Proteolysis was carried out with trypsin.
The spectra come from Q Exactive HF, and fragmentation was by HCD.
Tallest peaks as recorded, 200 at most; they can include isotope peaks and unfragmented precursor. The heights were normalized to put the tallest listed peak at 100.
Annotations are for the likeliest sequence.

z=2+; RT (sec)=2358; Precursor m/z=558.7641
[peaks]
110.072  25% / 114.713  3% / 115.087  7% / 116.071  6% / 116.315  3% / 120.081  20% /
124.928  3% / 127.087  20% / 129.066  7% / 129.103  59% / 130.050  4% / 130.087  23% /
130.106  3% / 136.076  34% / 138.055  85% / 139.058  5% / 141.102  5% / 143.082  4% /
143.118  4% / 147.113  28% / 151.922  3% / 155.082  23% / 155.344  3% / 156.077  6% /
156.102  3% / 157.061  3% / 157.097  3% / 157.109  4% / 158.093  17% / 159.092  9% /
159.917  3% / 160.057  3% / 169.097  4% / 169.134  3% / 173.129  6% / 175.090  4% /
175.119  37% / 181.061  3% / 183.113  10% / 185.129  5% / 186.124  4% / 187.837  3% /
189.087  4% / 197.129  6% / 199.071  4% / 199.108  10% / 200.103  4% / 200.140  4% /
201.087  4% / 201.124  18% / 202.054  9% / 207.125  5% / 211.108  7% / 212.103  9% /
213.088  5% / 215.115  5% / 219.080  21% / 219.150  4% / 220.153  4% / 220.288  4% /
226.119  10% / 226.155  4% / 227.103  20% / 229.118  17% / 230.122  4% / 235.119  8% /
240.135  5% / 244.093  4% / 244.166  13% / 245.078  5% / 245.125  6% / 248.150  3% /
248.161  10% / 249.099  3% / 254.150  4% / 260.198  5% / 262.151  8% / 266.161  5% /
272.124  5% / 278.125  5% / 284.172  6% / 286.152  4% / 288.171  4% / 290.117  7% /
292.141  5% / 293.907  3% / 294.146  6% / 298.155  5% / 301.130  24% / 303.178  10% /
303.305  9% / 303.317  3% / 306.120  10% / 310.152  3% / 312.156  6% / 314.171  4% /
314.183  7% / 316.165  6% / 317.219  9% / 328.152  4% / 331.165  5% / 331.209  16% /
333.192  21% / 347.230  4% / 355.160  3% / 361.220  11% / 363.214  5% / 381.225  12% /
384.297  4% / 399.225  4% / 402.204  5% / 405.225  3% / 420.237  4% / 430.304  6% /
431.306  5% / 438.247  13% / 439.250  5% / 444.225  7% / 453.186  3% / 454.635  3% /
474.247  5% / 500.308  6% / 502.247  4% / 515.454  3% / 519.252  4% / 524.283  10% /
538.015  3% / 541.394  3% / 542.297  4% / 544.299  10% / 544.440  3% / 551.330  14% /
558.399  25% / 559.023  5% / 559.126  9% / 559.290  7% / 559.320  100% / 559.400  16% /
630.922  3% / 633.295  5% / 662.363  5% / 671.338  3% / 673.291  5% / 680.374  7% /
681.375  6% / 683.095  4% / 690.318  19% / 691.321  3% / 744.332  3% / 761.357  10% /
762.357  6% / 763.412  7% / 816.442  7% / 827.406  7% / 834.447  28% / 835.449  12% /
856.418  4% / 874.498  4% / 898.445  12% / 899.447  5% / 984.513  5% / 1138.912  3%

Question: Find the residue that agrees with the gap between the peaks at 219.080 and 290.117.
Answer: The residue mass of alanine (A) is 71.037, which matches the gap of 71.037.

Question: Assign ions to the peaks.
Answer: y1 +K (147.113); y2 +H (284.172); y3 +P (381.225); y4 +G (438.247); y5 +L (551.330); y6 +E (680.374); y7 +M[Oxidation] (827.406); y8 +A (898.445); b2 +AM[Oxidation] (219.080); b3 +A (290.117); y1-H2O (129.103); y1-NH3 (130.087); y2-H2O (266.161); y3-H2O (363.214); y4-H2O (420.237); y6-H2O (662.363); y7-CH4SO (763.412); y8-CH4SO (834.447); b2-CH4SO (155.082); b3-CH4SO (226.119); imm. H (110.072); y1-H2O isotope (130.106); y4 isotope (439.250); y6 isotope (681.375); y8-CH4SO isotope (835.449); y8 isotope (899.447)

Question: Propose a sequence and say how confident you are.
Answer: AM[Oxidation]AM[Oxidation]ELGPHK - confident, 99%
Likely also present: AKDLQDELAGNSEQR [z=3] - y1 (175.119); b2 (200.140); y2 (303.178); y4 (519.252); y5 (633.295); b6 (671.338); y6 (690.318); y7 (761.357)